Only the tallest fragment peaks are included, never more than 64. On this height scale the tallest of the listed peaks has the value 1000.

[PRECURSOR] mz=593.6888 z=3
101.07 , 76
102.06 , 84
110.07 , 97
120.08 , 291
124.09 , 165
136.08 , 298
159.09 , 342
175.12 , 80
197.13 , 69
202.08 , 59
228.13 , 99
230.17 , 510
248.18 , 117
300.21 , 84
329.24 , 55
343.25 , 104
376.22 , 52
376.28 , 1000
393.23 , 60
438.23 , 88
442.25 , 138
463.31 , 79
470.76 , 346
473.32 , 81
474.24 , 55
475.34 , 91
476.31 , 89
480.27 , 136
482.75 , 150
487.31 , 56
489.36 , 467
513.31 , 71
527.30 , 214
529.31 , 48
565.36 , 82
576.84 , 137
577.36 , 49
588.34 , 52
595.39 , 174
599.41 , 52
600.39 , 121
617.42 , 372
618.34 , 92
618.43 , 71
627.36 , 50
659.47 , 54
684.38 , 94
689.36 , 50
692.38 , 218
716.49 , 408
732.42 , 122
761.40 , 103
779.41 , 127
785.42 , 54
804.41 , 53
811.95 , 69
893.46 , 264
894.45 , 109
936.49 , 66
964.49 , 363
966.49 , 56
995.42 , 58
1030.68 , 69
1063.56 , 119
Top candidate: [+229.1629]-FVTDSNAVVQLK[+229.1629]
Conf.: 0.99
Mods: a TMT 6/10/11-plex tag on the N-terminus and a TMT 6/10/11-plex tag on K12 | Cleavages seen: 10 of 11 | Source protein: Cytoskeleton-associated protein 5 (Ckap5, A0A8I6ALB1) | Precursor neutral mass: 1778.045 Da | Residues the ladder does not order: F1-V2
Peak identities:
101.07 , 76 "Q immonium"
102.06 , 84 "none"
110.07 , 97 "none"
120.08 , 291 "F immonium"
124.09 , 165 "none"
136.08 , 298 "none"
159.09 , 342 "none"
175.12 , 80 "none"
197.13 , 69 "none"
202.08 , 59 "SN internal"
228.13 , 99 "VQ internal"
230.17 , 510 "cleaved tag"
248.18 , 117 "none"
300.21 , 84 "none"
329.24 , 55 "none"
343.25 , 104 "none"
376.22 , 52 "none"
376.28 , 1000 "y1"
393.23 , 60 "none"
438.23 , 88 "none"
442.25 , 138 "none"
463.31 , 79 "none"
470.76 , 346 "none"
473.32 , 81 "none"
474.24 , 55 "none"
475.34 , 91 "none"
476.31 , 89 "b2"
480.27 , 136 "none"
482.75 , 150 "none"
487.31 , 56 "none"
489.36 , 467 "y2"
513.31 , 71 "none"
527.30 , 214 "none"
529.31 , 48 "none"
565.36 , 82 "none"
576.84 , 137 "none"
577.36 , 49 "b3"
588.34 , 52 "none"
595.39 , 174 "none"
599.41 , 52 "y3-18"
600.39 , 121 "y3-17"
617.42 , 372 "y3"
618.34 , 92 "none"
618.43 , 71 "none"
627.36 , 50 "none"
659.47 , 54 "none"
684.38 , 94 "none"
689.36 , 50 "none"
692.38 , 218 "b4"
716.49 , 408 "y4"
732.42 , 122 "none"
761.40 , 103 "b5-18"
779.41 , 127 "b5"
785.42 , 54 "none"
804.41 , 53 "none"
811.95 , 69 "none"
893.46 , 264 "b6"
894.45 , 109 "none"
936.49 , 66 "none"
964.49 , 363 "b7"
966.49 , 56 "none"
995.42 , 58 "none"
1030.68 , 69 "none"
1063.56 , 119 "b8"

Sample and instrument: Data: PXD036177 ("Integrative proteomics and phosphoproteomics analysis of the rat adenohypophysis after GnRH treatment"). The origin of the sample is Rattus norvegicus. Adenohypophysis lysed in 8 M urea, reduced, alkylated, trypsin digested, TMT labelled, high-pH reverse-phase fractionated, IMAC phosphopeptide enrichment; EASY-nLC 1200 nanoLC coupled to Q Exactive HF-X, DDA, MaxQuant. Sample details: material: adenohypophysis; multiplexed conditions: negative control and GnRH (gonadorelin) treated. Proteins were cut into peptides with trypsin. Acquired with HCD fragmentation.